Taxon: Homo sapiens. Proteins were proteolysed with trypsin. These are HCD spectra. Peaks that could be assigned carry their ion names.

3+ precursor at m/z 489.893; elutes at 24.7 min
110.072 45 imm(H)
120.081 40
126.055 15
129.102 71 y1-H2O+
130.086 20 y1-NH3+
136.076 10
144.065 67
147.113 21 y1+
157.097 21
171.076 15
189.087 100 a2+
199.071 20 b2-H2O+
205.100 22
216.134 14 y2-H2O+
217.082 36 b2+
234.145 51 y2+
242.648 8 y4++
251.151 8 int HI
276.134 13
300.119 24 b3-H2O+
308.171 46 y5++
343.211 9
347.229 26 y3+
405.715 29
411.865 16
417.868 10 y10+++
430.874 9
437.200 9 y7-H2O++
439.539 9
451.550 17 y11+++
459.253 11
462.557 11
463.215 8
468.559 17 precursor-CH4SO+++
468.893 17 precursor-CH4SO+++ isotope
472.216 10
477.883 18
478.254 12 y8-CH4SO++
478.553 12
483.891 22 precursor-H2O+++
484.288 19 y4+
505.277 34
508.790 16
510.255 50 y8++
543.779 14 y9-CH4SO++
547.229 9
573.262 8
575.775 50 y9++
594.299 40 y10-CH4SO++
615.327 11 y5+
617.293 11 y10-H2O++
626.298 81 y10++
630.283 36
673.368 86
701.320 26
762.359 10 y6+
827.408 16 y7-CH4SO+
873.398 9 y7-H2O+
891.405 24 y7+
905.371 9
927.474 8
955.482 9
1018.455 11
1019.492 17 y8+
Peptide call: DTTMKEM[+15.9949]MHISK
Certainty: 90%
Next best: DTTMKEMM[+15.9949]HISK [5%]
Modified residues: oxidation on M7 | Formula: C59H102N16O21S3 | Calculated mass: 1466.6568 Da | Cleavages seen: 11 of 11